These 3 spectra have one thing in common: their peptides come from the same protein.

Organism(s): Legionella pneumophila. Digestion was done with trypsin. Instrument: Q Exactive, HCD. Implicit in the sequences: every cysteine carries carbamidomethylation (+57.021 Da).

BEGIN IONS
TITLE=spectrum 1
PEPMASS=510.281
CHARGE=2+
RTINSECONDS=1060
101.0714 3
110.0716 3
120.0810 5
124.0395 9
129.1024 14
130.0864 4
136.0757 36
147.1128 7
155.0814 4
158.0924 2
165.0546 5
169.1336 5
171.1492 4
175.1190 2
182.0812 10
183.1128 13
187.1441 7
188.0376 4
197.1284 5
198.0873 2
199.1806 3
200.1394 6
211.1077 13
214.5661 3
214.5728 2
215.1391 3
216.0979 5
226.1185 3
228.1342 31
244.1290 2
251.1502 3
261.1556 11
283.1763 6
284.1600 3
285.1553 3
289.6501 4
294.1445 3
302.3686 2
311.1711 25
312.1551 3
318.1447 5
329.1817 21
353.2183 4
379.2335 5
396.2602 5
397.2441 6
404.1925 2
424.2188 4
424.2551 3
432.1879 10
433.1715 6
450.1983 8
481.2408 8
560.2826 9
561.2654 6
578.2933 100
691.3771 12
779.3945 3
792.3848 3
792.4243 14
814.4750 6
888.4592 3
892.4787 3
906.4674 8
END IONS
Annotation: y1 +K at 147.11, y2 +N at 261.16, y3 +Y at 424.22, y4 +G at 481.24, y5 +P at 578.29, y5++ at 289.65, y6 +L at 691.38, y7 +T at 792.42, y8 +N at 906.47, b2 +LN at 228.13, b3 +T at 329.18, y1-H2O at 129.10, y1-NH3 at 130.09, y2-NH3 at 244.13, y5-NH3 at 561.27, y8-H2O at 888.46, b2-NH3 at 211.11, b3-H2O at 311.17, b3-NH3 at 312.16, b4-H2O at 424.26, a2 at 200.14, PG internal at 155.08, TL-CO internal at 187.14, TL-H2O internal at 197.13, NT-H2O internal at 198.09, TL internal at 215.14, NT internal at 216.10, PGY internal at 318.14, PGYN internal at 432.19, immonium Y at 136.08
Suggested sequence: LNTLPGYNK 0.99

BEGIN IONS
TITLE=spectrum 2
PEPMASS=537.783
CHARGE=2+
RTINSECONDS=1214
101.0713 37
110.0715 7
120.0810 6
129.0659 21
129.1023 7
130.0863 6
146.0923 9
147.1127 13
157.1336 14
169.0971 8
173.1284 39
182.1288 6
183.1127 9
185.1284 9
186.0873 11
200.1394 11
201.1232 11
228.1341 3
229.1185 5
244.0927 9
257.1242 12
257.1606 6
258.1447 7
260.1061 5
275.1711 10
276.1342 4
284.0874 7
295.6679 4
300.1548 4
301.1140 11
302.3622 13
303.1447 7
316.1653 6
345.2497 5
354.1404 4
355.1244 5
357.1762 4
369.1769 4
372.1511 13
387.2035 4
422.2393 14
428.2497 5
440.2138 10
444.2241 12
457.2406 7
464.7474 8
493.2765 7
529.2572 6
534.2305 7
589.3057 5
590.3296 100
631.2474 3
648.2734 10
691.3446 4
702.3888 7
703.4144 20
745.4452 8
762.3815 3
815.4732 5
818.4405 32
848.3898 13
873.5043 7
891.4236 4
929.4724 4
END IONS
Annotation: y1 +K at 147.11, y2 +Q at 275.17, y3 +F at 422.24, y4 +A at 493.28, y5 +P at 590.33, y5++ at 295.67, y6 +L at 703.41, y7 +D at 818.44, b2 +AG at 129.07, b3 +Q at 257.12, b4 +D at 372.15, y1-H2O at 129.10, y1-NH3 at 130.09, y2-H2O at 257.16, y2-NH3 at 258.14, y8-NH3 at 929.47, y8-H2O++ at 464.75, b4-H2O at 354.14, b4-NH3 at 355.12, a2 at 101.07, PA internal at 169.10, GQ internal at 186.09, DL-CO internal at 201.12, DL internal at 229.12, QD internal at 244.09, FQ internal at 276.13, GQD internal at 301.11, PAF internal at 316.17, QDL internal at 357.18, PAFQ internal at 444.22, immonium F at 120.08
Suggested sequence: AGQDLPAFQK 0.99

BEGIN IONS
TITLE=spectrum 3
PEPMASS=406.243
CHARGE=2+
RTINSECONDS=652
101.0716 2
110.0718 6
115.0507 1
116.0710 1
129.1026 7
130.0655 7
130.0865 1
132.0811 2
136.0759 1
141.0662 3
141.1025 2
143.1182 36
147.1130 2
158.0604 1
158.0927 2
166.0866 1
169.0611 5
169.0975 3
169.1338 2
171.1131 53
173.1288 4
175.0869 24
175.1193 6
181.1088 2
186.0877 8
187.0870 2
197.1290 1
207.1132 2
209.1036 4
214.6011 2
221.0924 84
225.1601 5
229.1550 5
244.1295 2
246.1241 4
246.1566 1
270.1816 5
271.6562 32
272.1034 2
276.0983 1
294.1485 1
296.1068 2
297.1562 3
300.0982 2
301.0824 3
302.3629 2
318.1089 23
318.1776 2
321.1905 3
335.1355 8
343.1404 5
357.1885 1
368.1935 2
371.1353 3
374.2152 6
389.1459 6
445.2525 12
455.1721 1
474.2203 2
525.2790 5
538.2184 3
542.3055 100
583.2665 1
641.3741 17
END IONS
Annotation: y1 +R at 175.12, y2 +A at 246.16, y3 +Q at 374.22, y4 +A at 445.25, y5 +P at 542.31, y5++ at 271.66, y6 +V at 641.37, y6++ at 321.19, b2 +AV at 171.11, b3 +V at 270.18, y1-NH3 at 158.09, y3-NH3 at 357.19, y5-NH3 at 525.28, a2 at 143.12, PA-CO internal at 141.10, PA internal at 169.10, VP-CO internal at 169.13, VP internal at 197.13, PAQ internal at 297.16, PAQA internal at 368.19, immonium Q at 101.07
Suggested sequence: AVVPAQAR 0.99

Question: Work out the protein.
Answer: Type 4 coupling protein DotL (dotL, Q5ZYC6).

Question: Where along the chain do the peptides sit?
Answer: LNTLPGYNK (314-322), AVVPAQAR (449-456), AGQDLPAFQK (465-474).

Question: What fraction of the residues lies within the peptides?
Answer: They account for 27 of the protein's 783 residues (3%).